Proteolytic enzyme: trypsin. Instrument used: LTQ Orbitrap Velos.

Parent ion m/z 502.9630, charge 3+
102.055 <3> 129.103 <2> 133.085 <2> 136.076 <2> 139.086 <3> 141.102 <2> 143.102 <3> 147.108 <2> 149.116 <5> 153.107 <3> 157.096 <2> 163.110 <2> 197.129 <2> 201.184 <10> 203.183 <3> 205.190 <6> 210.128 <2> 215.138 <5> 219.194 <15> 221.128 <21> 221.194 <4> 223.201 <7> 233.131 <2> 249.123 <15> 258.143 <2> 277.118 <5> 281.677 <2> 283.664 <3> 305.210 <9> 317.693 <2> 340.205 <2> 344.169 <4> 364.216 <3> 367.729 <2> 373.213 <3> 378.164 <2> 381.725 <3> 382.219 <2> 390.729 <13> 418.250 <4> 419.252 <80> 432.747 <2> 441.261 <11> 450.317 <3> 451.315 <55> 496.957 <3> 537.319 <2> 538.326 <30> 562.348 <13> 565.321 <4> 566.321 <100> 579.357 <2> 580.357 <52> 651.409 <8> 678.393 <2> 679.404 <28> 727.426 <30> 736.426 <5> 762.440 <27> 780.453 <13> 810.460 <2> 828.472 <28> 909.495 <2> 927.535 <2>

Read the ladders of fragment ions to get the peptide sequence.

Taking the precursor at m/z 502.9630 with its charge of 3+, we get a neutral mass of 1505.867 Da.

In the y series, reading runs from the C-terminus and begins at water plus a proton (19.018):
y1 451.315: +432.297 = K(+304.21)
y2 580.357: +129.042 = E
y3 727.426: +147.069 = F
y4 828.472: +101.046 = T
MH+ - last y ion: 678.40 = residues left unassigned

Starting from a proton (1.007), the b series reads from the N-terminus:
b1 419.252: +418.245 = N with the terminal +304.21
b2 566.321: +147.069 = F
b3 679.404: +113.083 = L/I
b4 780.453: +101.049 = T
Whole peptide (MH+, less water) minus the last b ion: 708.41 = residues left unassigned

The match is [iTRAQ8plex]-NFLTFEK[iTRAQ8plex] (calculated mass 1505.870 Da). Telling L from I takes more than these masses.

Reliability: 99%
Identified fragments: imm(E) (102.06), internal LT-H2O (197.13), internal LT (215.14), internal TF-CO (221.13), internal TF (249.12), internal FE (277.12), y2-H2O++ (281.68), intact tag (305.21), y3++ (364.22), internal TFE (378.16), b1+ (419.25), y1+ (451.32), p-H2O+++ (496.96), a2+ (538.33), y2-H2O+ (562.35), b2+ (566.32), y2+ (580.36), a3+ (651.41), b3+ (679.40), y3+ (727.43), b4-H2O+ (762.44), b4+ (780.45), y4-H2O+ (810.46), y4+ (828.47)